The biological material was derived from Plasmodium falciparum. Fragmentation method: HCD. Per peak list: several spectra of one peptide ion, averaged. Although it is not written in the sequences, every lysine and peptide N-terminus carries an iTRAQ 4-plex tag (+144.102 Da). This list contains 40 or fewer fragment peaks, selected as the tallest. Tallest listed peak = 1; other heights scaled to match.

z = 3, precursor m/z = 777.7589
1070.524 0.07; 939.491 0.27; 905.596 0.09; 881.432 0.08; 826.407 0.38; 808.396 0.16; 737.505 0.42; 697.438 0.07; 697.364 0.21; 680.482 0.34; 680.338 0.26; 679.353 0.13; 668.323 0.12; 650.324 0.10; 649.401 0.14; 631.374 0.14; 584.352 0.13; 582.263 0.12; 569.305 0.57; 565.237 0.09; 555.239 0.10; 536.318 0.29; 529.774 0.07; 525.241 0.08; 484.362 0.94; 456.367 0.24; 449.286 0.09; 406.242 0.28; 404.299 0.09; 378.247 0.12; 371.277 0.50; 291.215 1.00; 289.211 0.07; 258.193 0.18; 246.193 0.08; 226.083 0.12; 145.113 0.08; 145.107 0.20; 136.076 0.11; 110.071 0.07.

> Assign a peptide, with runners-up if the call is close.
{"LILPVGPAGGNQMLEQYDK": "almost certain"}

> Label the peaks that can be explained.
136.076 is imm. Y; 145.107 is cleaved tag; 258.193 is b_1; 291.215 is y_1; 371.277 is b_2; 406.242 is y_2; 456.367 is a_3; 484.362 is b_3; 525.241 is internal PAGGNQ; 569.305 is y_3; 679.353 is y_4-H2O; 680.338 is y_4-NH3; 680.482 is b_5; 697.364 is y_4; 737.505 is b_6; 808.396 is y_5-H2O; 826.407 is y_5; 905.596 is b_8; 939.491 is y_6; 1070.524 is y_7

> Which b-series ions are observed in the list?
b1, b2, b3, b5, b6 and b8.

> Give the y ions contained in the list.
y1, y2, y3, y4, y5, y6 and y7.

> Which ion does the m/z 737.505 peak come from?
The identity of the m/z 737.505 peak is b_6: the first 6 residues (LILPVG), charge 1+.